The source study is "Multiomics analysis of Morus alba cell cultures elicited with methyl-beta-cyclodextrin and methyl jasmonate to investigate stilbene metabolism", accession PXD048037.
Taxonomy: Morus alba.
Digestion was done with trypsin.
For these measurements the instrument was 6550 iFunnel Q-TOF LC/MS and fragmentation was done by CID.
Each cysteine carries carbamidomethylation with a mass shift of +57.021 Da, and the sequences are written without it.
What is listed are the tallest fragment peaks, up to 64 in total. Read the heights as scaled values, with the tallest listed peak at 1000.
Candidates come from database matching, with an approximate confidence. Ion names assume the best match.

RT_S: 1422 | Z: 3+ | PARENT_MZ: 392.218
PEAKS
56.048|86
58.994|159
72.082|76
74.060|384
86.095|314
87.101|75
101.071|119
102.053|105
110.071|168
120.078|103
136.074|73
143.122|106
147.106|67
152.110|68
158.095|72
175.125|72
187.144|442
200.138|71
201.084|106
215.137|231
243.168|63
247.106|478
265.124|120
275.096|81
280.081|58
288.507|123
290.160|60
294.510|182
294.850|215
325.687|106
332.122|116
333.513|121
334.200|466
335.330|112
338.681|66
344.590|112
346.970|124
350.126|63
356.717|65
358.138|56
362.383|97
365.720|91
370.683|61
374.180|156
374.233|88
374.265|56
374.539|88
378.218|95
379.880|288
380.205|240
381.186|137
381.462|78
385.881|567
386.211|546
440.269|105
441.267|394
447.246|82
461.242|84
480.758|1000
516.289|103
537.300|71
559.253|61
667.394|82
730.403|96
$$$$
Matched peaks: {"y1++ +K": 74.060, "y2++ +R": 152.110, "y8++": 480.758, "y9++ +L": 537.300, "b2 +TL": 215.137, "a2": 187.144, "prec-H2O+++": 386.211, "immonium L/I": 86.095, "immonium E": 102.053}
Top hit: TLTEEALNRK
Confidence: 0.85
Mods: none; Formula: C49H87N15O18; Calculated monoisotopic mass: 1173.6354 Da; Share of listed intensity explained: 31%; Source protein: protein-serine/threonine phosphatase (L484_009608, W9SHZ4); Observed mass: 1173.632 Da